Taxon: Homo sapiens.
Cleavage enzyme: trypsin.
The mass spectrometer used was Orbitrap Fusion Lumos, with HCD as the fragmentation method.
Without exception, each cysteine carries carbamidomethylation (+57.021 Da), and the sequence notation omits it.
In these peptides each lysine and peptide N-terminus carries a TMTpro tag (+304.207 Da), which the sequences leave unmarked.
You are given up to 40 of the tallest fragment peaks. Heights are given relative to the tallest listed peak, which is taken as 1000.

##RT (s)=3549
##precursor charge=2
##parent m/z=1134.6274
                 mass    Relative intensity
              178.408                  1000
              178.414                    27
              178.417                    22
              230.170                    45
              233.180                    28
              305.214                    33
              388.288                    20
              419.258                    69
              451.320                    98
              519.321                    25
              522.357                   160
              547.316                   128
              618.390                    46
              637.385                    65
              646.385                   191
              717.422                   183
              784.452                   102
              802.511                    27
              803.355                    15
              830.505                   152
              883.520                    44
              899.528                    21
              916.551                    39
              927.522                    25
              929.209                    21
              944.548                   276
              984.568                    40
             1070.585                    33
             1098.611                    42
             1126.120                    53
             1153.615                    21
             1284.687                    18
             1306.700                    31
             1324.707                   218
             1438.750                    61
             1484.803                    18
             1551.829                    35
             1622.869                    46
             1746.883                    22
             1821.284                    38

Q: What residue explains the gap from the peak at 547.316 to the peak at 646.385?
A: The spacing comes out at 99.069. That corresponds to valine (V), residue mass 99.068.

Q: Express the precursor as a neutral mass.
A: That works out to 2267.240 Da: (m/z − 1.00728) × 2.

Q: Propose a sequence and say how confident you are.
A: NQVALNPQ[+0.9840]NTVFDAK
Confidence in the match: probable, 95%

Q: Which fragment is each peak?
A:
  451.320 y1
  522.357 y2
  637.385 y3
  784.452 y4
  883.520 y5
  984.568 y6
  1098.611 y7
  1324.707 y9
  1438.750 y10
  1551.829 y11
  1622.869 y12
  419.258 b1
  547.316 b2
  646.385 b3
  717.422 b4
  830.505 b5
  944.548 b6
  1284.687 b9
  1484.803 b11
  1746.883 b13
  1306.700 y9-H2O
  927.522 b6-NH3
  1153.615 b8-NH3
  519.321 a2
  618.390 a3
  802.511 a5
  916.551 a6
  1126.120 p-NH3²⁺
  305.214 whole tag

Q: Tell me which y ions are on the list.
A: y1, y2, y3, y4, y5, y6, y7, y9, y10, y11 and y12.